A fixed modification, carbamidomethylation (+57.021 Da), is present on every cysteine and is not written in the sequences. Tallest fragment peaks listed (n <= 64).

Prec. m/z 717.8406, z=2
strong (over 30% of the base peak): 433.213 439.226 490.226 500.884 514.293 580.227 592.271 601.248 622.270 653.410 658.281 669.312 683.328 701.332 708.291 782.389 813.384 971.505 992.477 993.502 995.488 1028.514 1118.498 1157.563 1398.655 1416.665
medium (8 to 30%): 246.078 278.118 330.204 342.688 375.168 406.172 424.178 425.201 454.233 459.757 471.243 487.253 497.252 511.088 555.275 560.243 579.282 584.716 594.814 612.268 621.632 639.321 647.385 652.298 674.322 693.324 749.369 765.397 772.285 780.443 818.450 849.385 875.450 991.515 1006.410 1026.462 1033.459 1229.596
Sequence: NYEGPPASFAPER
Chance of being right: 90%
Other contenders: n/a
Modifications: none
Molecular formula: C64H91N17O21
Theoretical neutral mass: 1433.6575 Da
Matched intensity: 13%
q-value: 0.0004
Protein match: Protein kinase kin1 (kin1, P22987)
Measured neutral mass: 1433.667 Da
Fragment ions:
  278.118 b2
  454.233 y4-H2O
  579.282 y11++
  652.298 y12-NH3++
  658.281 b6
  971.505 y9
  1028.514 y10
  1157.563 y11

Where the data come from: Sample species: Schizosaccharomyces pombe 927. Experimental condition: material: mitochondria; extract: anti-cMyc immunoprecipitate. Peptides were produced with trypsin as the protease. MS instrument: timsTOF Pro.